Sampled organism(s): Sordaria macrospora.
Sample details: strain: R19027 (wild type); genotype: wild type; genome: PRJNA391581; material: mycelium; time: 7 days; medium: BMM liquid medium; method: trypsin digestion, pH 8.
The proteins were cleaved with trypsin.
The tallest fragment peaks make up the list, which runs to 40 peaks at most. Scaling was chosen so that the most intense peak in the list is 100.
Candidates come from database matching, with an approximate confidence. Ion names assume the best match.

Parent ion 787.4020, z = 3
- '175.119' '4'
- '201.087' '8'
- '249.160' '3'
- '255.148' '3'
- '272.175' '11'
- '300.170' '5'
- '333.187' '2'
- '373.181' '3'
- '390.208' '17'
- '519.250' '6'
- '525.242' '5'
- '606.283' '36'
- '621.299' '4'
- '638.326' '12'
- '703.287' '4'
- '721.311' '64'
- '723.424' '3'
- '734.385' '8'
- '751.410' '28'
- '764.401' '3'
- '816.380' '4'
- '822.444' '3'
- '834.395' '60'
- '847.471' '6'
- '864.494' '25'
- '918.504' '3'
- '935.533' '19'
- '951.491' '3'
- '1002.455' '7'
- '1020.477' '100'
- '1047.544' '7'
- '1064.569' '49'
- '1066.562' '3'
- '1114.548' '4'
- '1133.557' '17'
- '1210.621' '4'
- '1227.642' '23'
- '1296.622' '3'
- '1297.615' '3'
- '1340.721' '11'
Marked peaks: 175.119 y1+; 333.187 y3+; 390.208 y4+; 519.250 y5+; 606.283 y6+; 721.311 y7+; 834.395 y8+; 1020.477 y9+; 1133.557 y10+; 1296.622 y11+; 638.326 b6+; 751.410 b7+; 864.494 b8+; 935.533 b9+; 1064.569 b10+; 1227.642 b11+; 1340.721 b12+; 373.181 y4-NH3+; 816.380 y8-H2O+; 1002.455 y9-H2O+; 621.299 b6-NH3+; 734.385 b7-NH3+; 847.471 b8-NH3+; 918.504 b9-NH3+; 1047.544 b10-NH3+; 1210.621 b11-NH3+; 201.087 int(AE); 272.175 int(IW-CO); 300.170 int(IW); 525.242 int(PQNGQ); 1297.615 y11+ iso1
Peptide candidates:
1) LPQNGQLIAEYIWIDSEGGTR, 0.99
Calculated mass: 2359.1808 Da | Cleavages seen: 14 of 20 | Taxon: Sordaria macrospora